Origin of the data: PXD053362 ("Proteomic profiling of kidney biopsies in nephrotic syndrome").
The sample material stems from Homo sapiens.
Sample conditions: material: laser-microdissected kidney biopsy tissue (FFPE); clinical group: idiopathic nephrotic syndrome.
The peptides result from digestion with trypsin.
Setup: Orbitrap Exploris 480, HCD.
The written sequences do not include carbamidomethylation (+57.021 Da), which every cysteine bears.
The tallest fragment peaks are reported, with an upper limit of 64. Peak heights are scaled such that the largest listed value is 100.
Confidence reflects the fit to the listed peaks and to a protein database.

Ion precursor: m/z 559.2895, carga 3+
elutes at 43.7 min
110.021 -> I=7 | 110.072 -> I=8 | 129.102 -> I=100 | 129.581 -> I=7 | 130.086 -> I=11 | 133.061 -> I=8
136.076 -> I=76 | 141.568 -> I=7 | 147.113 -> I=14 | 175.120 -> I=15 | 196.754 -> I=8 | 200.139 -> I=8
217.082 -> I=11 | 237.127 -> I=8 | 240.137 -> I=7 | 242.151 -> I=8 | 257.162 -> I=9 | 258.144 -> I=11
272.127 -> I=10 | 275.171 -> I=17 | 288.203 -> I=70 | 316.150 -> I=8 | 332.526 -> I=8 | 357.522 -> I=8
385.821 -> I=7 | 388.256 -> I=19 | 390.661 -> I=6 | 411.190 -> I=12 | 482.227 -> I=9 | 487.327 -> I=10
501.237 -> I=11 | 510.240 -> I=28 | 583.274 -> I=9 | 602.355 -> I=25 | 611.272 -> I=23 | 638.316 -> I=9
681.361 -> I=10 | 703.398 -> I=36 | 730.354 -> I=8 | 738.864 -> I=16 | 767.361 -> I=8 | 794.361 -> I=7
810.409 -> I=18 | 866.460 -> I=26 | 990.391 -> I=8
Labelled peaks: 147.113 y1, 275.171 y2, 388.256 y3, 487.327 y4, 602.355 y5, 703.398 y6, 866.460 y7, 738.864 y13++, 200.139 b2, 681.361 b7, 810.409 b8, 129.102 y1-H2O, 130.086 y1-NH3, 257.162 y2-H2O, 258.144 y2-NH3, 730.354 y13-NH3++, 217.082 internal SE, 242.151 internal LQ, 316.150 internal TDV, 411.190 internal PPSE, 482.227 internal PPSEA, 611.272 internal PPSEAE, 136.076 immonium Y
Plausible peptides: {"AKPPSEAEYTDVLQK": "99%"}
Modifications: none; Chemical formula: C74H118N18O26; Monoisotopic mass: 1674.8465 Da; Intensity explained: 65%; Backbone bonds with an ion: 9 of 14; Source protein: Epidermal growth factor receptor kinase substrate 8-like protein 1 (EPS8L1, Q8TE68); Position in protein: 308-322; Organism: Homo sapiens; Residues the ladder does not order: A1-K2, P3-A7